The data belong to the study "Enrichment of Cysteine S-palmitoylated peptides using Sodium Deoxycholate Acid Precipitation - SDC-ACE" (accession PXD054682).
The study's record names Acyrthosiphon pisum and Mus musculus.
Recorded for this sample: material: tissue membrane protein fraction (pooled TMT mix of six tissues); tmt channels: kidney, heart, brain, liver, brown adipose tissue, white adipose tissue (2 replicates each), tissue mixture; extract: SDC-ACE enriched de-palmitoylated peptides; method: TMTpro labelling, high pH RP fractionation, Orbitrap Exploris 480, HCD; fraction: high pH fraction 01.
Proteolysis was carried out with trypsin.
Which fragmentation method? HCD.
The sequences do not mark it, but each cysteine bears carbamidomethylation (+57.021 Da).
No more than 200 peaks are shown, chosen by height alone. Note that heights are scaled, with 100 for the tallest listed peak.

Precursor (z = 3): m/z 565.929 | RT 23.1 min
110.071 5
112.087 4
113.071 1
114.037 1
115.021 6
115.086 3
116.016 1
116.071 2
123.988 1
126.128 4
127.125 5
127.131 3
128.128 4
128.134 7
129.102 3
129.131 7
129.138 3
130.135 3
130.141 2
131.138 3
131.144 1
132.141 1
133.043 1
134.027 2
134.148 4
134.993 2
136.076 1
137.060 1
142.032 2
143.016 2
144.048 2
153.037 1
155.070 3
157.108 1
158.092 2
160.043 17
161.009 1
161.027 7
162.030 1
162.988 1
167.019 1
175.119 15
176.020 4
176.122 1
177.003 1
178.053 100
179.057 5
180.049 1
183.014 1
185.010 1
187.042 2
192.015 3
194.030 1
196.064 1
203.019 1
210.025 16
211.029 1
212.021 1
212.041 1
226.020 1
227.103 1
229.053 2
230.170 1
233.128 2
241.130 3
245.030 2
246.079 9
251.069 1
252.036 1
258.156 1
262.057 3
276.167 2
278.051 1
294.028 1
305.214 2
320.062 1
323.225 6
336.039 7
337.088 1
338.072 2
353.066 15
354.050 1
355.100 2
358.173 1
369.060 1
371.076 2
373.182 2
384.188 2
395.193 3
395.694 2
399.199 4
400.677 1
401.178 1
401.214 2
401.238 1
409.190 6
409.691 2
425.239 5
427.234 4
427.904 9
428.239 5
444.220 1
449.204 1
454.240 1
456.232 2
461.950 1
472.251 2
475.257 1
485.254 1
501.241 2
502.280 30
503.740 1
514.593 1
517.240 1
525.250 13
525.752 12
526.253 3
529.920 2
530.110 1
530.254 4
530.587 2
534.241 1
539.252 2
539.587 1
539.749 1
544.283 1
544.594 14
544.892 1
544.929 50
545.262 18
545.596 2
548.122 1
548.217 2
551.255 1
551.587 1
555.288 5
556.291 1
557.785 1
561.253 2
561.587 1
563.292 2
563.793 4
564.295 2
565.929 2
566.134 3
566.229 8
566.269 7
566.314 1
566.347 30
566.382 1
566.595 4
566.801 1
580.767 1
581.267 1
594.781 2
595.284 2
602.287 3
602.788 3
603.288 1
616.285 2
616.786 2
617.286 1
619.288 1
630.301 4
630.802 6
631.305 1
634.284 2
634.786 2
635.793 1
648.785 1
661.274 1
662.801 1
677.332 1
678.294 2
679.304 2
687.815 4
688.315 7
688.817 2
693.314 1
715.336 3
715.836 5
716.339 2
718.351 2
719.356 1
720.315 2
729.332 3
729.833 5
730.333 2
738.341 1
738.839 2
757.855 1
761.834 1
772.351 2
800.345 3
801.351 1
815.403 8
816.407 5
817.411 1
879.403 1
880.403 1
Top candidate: TRDAGCRPYM(ox)APER, good, 90%
Molecular formula: C68H110N24O23S2
Theoretical neutral mass: 1694.7617 Da
Measured neutral mass: 1694.765 Da
Residues the ladder does not order: T1-R2, P8-Y9, P12-E13
Identified fragments: imm. R-17 112.087, imm. C(cam) 133.043, imm. Y 136.076, y1-18 157.108, y1-17 158.092, y1 175.119, y1 M+1 176.122, b2-17 241.130, b2 258.156, b3 373.182, y3-17 384.188, b7-17^2 400.677, b7-17^2 M+1 401.178, y3 401.214, b7^2 409.190, b7^2 M+1 409.691, b4 444.220, b8-17^2 449.204, y4-18 454.240, y4 472.251, b5 501.241, b9^2 539.252, b9^2 M+1 539.749, precursor-64^3 544.594, y5-64 555.288, y5-64 M+1 556.291, precursor^3 565.929, y5 619.288, b6 661.274, y6-64 718.351, y6-64 M+1 719.356, b7-17 800.345, b7-17 M+1 801.351, y7-64 815.403, y7-64 M+1 816.407, y7-64 M+2 817.411, y7 879.403, y7 M+1 880.403